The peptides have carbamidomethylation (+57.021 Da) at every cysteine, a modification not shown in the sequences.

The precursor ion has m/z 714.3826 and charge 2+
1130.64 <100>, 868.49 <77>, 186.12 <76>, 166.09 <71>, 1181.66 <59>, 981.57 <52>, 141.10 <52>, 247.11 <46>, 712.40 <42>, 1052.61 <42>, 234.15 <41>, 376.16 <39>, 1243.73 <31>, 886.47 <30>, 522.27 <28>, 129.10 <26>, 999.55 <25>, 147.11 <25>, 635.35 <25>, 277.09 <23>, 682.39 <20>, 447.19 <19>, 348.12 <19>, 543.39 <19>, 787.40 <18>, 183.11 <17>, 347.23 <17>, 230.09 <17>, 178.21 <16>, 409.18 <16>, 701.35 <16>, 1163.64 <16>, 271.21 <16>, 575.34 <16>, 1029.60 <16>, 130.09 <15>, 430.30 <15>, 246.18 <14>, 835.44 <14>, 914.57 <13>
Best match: VM[Oxidation]EALGVHDILSK, 0.99
Mods: oxidation on M2 | Molecular formula: C62H106N16O20S | Monoisotopic mass: 1426.7490 Da | Error: +1.2 ppm | Explained intensity: 51% | Bonds covered: 9 of 12 | Residues whose order the peaks leave open: V1-M2, G6-V7, D9-I10
Ion assignments: 147.11 is y1 +K, 234.15 is y2 +S, 347.23 is y3 +L, 575.34 is y5 +DI, 712.40 is y6 +H, 868.49 is y8 +GV, 981.57 is y9 +L, 1052.61 is y10 +A, 1181.66 is y11 +E, 247.11 is b2 +VM[Oxidation], 376.16 is b3 +E, 447.19 is b4 +A, 129.10 is y1-H2O, 130.09 is y1-NH3, 1163.64 is y11-H2O, 183.11 is b2-CH4SO, 682.39 is p-CH4SO++, 277.09 is int M[Oxidation]E, 348.12 is int M[Oxidation]EA, 409.18 is int GVHD

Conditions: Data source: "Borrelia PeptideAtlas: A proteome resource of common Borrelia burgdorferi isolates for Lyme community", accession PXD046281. The origin of the sample is Borreliella burgdorferi. The sample: run type: fraction series; strain: B31-5A4; extract: total proteome, high pH reversed-phase fractionation; fraction: fraction 6.